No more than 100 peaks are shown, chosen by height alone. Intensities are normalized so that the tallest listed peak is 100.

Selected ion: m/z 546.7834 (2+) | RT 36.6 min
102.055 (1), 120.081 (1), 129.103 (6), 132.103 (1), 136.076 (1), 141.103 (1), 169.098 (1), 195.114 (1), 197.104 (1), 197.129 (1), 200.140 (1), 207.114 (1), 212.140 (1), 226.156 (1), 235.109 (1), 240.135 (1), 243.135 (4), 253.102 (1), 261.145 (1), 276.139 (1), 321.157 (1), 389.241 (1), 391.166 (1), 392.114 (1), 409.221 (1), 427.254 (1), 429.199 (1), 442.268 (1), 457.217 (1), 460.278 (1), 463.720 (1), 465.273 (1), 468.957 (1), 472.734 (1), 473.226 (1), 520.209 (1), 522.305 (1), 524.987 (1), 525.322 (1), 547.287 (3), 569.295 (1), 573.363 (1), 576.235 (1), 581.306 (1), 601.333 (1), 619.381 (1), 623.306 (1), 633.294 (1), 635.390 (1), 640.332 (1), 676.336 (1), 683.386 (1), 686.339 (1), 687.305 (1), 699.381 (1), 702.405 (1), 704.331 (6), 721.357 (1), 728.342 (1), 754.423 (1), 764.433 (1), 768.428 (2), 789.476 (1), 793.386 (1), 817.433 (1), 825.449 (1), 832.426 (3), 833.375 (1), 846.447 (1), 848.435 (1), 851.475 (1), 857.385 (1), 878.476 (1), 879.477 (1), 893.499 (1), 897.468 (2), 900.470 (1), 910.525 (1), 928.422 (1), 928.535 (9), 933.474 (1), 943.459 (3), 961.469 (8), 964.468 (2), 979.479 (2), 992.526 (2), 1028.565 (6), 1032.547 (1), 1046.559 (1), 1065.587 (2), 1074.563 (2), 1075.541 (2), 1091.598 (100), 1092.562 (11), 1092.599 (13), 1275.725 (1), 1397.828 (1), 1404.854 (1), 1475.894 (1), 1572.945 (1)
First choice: KAEM(ox)DLKEL
Chance of being right: 90%
Runners-up: -
Modified residues: oxidation on M4; Monoisotopic mass: 1091.5533 Da; Mass error: -0.9 ppm
Fragment assignments:
102.055: imm E
132.103: y1
200.140: b2
243.135: y2-H2O
261.145: y2
389.241: y3
640.332: b6-CH4SO
676.336: a6
687.305: b6-NH3
704.331: b6
768.428: b7-CH4SO
832.426: b7
897.468: b8-CH4SO
900.470: y8-CH4SO
933.474: a8
943.459: b8-H2O
961.469: b8
964.468: y8
1092.562: precursor
Apparently also in the isolation window: GRNELIARY, charge 2, m/z 546.30; its peaks: y3 409.221, b4 457.217, y4 522.305, y5 635.390, b6 683.386, b7 754.423, y6 764.433, y7 878.476, b8 910.525

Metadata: Biological source: Homo sapiens. Sample details: strain: ECN90 beta-cell line; material: pancreatic beta cells; treatment: interferon-alpha; fraction: odd HPLC fractions pool. The samples were not digested with a protease. Which instrument? Q Exactive HF.